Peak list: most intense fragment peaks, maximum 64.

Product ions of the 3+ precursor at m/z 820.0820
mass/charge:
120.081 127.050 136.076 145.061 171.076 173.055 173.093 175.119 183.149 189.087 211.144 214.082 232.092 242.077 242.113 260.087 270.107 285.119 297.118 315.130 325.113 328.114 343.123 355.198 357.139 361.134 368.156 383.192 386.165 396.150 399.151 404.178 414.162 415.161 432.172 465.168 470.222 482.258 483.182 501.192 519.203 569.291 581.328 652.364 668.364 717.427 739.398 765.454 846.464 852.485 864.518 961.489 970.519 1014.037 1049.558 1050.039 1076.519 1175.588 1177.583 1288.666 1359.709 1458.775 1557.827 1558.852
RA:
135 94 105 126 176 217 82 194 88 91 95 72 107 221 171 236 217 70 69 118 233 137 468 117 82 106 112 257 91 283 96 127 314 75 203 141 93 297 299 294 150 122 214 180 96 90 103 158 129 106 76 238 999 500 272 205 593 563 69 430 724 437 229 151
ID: N(deam)GSTASPGDIVVALVDDEEATLKR
Est. probability: 95%
Alternatives: nothing close
Theoretical neutral mass: 2457.2235 Da | Backbone bonds with an ion: 15 of 23 | Measured neutral mass: 2457.224 Da | Order taken from the database: N1-G2, P7-I10, E19-K23
Fragment annotation: 970.519 (y18^2+) | 1359.709 (y12) | 1076.519 (y9) | 1175.588 (y10) | 1014.037 (y19^2+) | 343.123 (b4-H2O) | 1458.775 (y13) | 1288.666 (y11) | 414.162 (b5-H2O) | 482.258 (PGDIV internal) | 501.192 (b6-H2O) | 1049.558 (y20^2+) | 383.192 (PGDI internal) | 961.489 (y8) | 260.087 (b3) | 1557.827 (y14) | 242.077 (b3-H2O) | 270.107 (PGD internal) | 173.055 (b2) | 581.328 (PGDIVV internal) | 432.172 (b5) | 175.119 (y1) | 171.076 (ST-H2O internal) | 242.113 (SPG internal) | 519.203 (b6) | 846.464 (y7) | 404.178 (a5) | 145.061 (a2) | 232.092 (a3) | 361.134 (b4) | 189.087 (ST internal) | 717.427 (y6) | 357.139 (SPGD internal) | 173.093 (TA internal)

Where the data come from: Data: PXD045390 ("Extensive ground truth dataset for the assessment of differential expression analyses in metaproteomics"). For digestion, trypsin was used. Acquisition: HCD on Orbitrap Exploris 480.